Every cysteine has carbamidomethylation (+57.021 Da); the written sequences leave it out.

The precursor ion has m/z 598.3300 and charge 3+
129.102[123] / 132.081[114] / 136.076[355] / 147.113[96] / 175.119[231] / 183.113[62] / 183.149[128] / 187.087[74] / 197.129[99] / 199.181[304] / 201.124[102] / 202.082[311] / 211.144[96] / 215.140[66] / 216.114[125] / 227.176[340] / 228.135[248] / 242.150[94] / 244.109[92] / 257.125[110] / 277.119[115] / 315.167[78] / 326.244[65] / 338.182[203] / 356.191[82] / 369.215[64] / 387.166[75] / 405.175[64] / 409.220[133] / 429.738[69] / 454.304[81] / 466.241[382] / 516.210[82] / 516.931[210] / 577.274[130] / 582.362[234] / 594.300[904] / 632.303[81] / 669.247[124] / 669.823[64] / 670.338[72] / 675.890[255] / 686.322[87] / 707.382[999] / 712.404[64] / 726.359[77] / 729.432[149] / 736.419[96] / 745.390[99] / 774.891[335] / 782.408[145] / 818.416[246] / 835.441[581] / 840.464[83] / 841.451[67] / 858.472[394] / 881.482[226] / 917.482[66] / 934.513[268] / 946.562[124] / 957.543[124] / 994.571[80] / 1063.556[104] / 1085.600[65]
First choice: ILVQQFEVQLQQYR via the M+1 peak
Confidence: highly likely, 90%
Theoretical neutral mass: 1790.9679 Da | Share of listed intensity explained: 67% | Bond coverage: 12 of 13 | Organism: Homo sapiens | Precursor neutral mass: 1791.968 Da (M+1 peak) | Residues whose order the peaks leave open: none
Peak labels: imm Y 136.076, y1+ 175.119, a2+ 199.181, b2+ 227.176, int VQ 228.135, int QL 242.150, int QQ 257.125, int FE 277.119, b3+ 326.244, y2+ 338.182, int VQQ 356.191, int QFE-H2O 387.166, int QFE 405.175, b4+ 454.304, y3+ 466.241, y4-NH3+ 577.274, b5+ 582.362, y4+ 594.300, y5+ 707.382, b6-NH3+ 712.404, b6+ 729.432, y12-NH3++ 774.891, y6-NH3+ 818.416, y6+ 835.441, b7-H2O+ 840.464, b7-NH3+ 841.451, b7+ 858.472, y7-NH3+ 917.482, y7+ 934.513, b8+ 957.543, y8+ 1063.556, b9+ 1085.600

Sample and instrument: In terms of species, the sample is from Homo sapiens. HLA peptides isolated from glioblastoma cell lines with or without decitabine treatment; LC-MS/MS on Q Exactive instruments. Conditions of this sample: material: glioblastoma cell line cells. Note that fragmentation was by HCD.